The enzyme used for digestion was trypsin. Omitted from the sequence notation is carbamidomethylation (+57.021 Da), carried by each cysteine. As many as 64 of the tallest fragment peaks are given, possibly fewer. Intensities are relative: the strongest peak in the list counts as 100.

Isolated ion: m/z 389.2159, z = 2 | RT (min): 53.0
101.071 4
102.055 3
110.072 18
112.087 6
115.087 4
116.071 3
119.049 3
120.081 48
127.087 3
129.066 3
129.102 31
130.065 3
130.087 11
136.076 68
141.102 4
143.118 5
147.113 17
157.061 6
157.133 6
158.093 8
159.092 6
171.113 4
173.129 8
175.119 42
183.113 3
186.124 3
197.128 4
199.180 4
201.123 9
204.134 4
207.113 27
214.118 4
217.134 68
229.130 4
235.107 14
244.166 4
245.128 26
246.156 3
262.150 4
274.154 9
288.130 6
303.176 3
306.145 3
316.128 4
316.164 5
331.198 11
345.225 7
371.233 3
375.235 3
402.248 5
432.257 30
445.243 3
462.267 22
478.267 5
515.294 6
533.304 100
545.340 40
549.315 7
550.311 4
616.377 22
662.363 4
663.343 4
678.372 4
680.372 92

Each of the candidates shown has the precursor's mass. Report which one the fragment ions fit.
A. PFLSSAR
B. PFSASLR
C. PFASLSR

The peptide is PFASLSR (C). Count of matched b and y ions: 6 for A, 5 for B and 8 for C.

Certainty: secure
Matched peaks: 112.087: imm(R-NH3), 120.081: imm(F), 158.093: y1-NH3, 173.129: internal SL-CO, 175.119: y1, 183.113: internal SL-H2O, 201.123: internal SL, 217.134: a2, 245.128: b2, 262.150: y2, 306.145: internal FAS, 316.164: b3, 375.235: y3, 445.243: y4-NH3, 462.267: y4, 515.294: y5-H2O, 533.304: y5, 662.363: y6-H2O, 663.343: y6-NH3, 680.372: y6